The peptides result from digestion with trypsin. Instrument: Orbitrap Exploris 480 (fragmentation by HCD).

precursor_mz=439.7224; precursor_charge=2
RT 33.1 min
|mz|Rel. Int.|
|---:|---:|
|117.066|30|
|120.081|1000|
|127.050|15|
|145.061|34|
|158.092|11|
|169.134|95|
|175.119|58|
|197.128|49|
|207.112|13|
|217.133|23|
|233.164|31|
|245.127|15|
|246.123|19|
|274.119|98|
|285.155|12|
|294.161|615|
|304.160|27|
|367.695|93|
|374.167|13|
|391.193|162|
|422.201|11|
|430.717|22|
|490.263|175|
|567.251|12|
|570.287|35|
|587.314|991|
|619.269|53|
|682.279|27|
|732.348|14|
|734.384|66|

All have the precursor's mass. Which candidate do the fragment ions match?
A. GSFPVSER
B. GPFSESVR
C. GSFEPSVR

A. b and y ions with a match: 9 for A, 2 for B and 6 for C.

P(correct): 0.99
Peaks accounted for: imm. F = 120.081 | y5 = 587.314 | y5^2 = 294.161 | y4 = 490.263 | y3 = 391.193 | b3-H2O = 274.119 | int(PV-CO) = 169.134 | y6^2 = 367.695 | y6 = 734.384 | y1 = 175.119 | int(PV) = 197.128 | y5-NH3 = 570.287 | b2 = 145.061 | a2 = 117.066 | y2 = 304.160 | int(FP-CO) = 217.133 | precursor-H2O^2 = 430.717 | b2-H2O = 127.050 | int(FP) = 245.127 | y3-NH3 = 374.167 | y5-H2O^2 = 285.155 | y1-NH3 = 158.092